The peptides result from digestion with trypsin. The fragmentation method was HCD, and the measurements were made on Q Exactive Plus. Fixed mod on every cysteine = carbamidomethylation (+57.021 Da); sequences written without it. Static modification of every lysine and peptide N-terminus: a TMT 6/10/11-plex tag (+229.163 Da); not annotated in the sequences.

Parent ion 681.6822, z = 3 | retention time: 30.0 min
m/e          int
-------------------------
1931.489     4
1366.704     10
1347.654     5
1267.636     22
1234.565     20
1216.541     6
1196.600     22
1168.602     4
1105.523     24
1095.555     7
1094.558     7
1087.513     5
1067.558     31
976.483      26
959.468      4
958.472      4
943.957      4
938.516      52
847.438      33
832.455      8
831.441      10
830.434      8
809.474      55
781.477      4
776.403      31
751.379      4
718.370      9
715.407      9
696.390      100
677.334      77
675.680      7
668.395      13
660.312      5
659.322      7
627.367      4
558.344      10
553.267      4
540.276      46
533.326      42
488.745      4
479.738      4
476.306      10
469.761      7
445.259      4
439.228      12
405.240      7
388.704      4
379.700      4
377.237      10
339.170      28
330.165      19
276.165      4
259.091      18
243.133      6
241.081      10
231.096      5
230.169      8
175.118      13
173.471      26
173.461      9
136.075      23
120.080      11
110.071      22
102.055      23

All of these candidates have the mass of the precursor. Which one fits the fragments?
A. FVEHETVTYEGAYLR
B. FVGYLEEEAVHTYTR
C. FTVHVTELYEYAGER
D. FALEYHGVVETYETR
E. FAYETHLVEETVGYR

Best fit: B

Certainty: 0.99
Peaks accounted for:
mz,ion
102.055,imm E
110.071,imm H
120.080,imm F
136.075,imm Y
175.118,y1
230.169,intact tag
231.096,internal EE-CO
241.081,internal EE-H2O
243.133,internal LE
259.091,internal EE
276.165,y2
330.165,y5-H2O^2
339.170,y5^2
377.237,b1
379.700,y6-H2O^2
388.704,y6^2
439.228,y3
476.306,b2
479.738,y8-H2O^2
488.745,y8^2
533.326,b3
540.276,y4
553.267,y9^2
659.322,y5-H2O
660.312,y5-NH3
668.395,a4
675.680,precursor-H2O^3
677.334,y5
696.390,b4
776.403,y6
781.477,a5
809.474,b5
847.438,y7
938.516,b6
958.472,y8-H2O
959.468,y8-H2O M+1
976.483,y8
1067.558,b7
1087.513,y9-H2O
1105.523,y9
1168.602,a8
1196.600,b8
1234.565,y10
1267.636,b9
1347.654,y11
1366.704,b10